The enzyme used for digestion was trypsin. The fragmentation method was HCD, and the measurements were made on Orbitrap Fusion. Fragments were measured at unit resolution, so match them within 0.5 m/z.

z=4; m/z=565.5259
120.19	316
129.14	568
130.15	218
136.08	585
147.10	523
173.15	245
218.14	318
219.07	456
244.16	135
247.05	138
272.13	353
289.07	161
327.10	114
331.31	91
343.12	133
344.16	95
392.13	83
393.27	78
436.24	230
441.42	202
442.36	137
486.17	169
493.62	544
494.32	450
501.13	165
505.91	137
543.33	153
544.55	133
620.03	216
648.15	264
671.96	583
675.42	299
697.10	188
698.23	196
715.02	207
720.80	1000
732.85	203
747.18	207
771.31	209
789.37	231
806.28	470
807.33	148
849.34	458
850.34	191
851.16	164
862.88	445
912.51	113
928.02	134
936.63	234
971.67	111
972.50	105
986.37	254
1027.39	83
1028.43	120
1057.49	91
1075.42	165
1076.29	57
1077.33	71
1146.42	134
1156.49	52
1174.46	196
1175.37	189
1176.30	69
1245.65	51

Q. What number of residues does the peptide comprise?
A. 20 residues long.

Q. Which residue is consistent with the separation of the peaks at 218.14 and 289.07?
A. The gap amounts to 70.93; the matching residue is alanine (A) at residue mass 71.04.

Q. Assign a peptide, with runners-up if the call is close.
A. VFDRNDYYTVHGGDALFAAK
Posterior probability: 0.99
Competing matches: nothing close

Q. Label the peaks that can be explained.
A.
| m/z | ion |
|---|---|
| 120.19 | immonium F |
| 129.14 | y_1-H2O |
| 136.08 | immonium Y |
| 147.10 | y_1 |
| 218.14 | y_2 |
| 219.07 | a_2 |
| 247.05 | b_2 |
| 272.13 | y_3-NH3 |
| 289.07 | y_3 |
| 436.24 | y_4 |
| 493.62 | y_10²⁺ |
| 501.13 | b_4-NH3 |
| 543.33 | y_11²⁺ or y_15³⁺ |
| 671.96 | y_18³⁺ |
| 675.42 | y_13²⁺ |
| 720.80 | y_19³⁺ |
| 747.18 | b_6 |
| 849.34 | y_9 |
| 850.34 | y_9 M+1 |
| 912.51 | b_16²⁺ |
| 986.37 | y_10 or b_17²⁺ |
| 1057.49 | b_19²⁺ |
| 1156.49 | b_9-H2O |
| 1174.46 | b_9 |

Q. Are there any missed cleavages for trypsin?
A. 1 missed, following R4.